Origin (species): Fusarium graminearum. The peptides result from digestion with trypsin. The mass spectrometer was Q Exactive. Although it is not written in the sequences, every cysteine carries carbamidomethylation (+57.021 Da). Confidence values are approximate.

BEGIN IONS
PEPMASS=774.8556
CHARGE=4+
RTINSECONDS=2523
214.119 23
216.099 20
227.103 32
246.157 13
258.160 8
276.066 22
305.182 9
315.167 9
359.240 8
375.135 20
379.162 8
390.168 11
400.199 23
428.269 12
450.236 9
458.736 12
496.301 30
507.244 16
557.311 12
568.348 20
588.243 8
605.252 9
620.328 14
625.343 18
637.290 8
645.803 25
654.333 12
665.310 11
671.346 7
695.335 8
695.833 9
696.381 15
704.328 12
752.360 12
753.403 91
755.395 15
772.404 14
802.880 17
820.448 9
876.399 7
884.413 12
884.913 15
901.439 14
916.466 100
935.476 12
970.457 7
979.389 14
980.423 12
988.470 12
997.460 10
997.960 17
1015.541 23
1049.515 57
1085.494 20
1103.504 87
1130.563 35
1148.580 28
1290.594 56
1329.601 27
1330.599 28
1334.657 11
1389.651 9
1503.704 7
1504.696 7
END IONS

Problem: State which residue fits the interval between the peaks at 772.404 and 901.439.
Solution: The gap equals 129.035 and corresponds to glutamate (E), which has a residue mass of 129.043.

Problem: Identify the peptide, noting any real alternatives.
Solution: KLWENTESDPEYTNVCDVYGAEHLAR
Probability: 0.99

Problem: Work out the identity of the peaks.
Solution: 216.099 is NT internal, 227.103 is PE internal, 246.157 is y2, 276.066 is CD internal, 315.167 is TNV internal, 359.240 is y3, 375.135 is VCD internal, 379.162 is YTN internal, 390.168 is PEY internal, 428.269 is b3, 458.736 is y8++, 496.301 is y4, 557.311 is b4, 625.343 is y5, 637.290 is y11-NH3++, 645.803 is y11++, 654.333 is b5-NH3, 665.310 is b11++, 695.335 is y12++, 695.833 is y12++ 13C, 696.381 is y6, 704.328 is PEYTNV internal, 752.360 is y13++, 753.403 is y7, 772.404 is b6, 802.880 is y14++, 884.413 is y15++, 884.913 is y15++ 13C, 901.439 is b7, 916.466 is y8, 970.457 is b8-H2O, 988.470 is b8, 997.460 is y17++, 997.960 is y17++ 13C, 1015.541 is y9, 1085.494 is b9-H2O, 1103.504 is b9, 1130.563 is y10, 1290.594 is y11, 1329.601 is b11, 1330.599 is b11 13C, 1389.651 is y12, 1503.704 is y13, 1504.696 is y13 13C
Likely interfering peptide: VNWVNDTVISDGTK, charge 2, m/z 774.39; its peaks: 214.119 is b2, 305.182 is y3, 400.199 is b3, 507.244 is y5, 620.328 is y6, 820.448 is y8, 935.476 is y9, 1049.515 is y10, 1148.580 is y11, 1334.657 is y12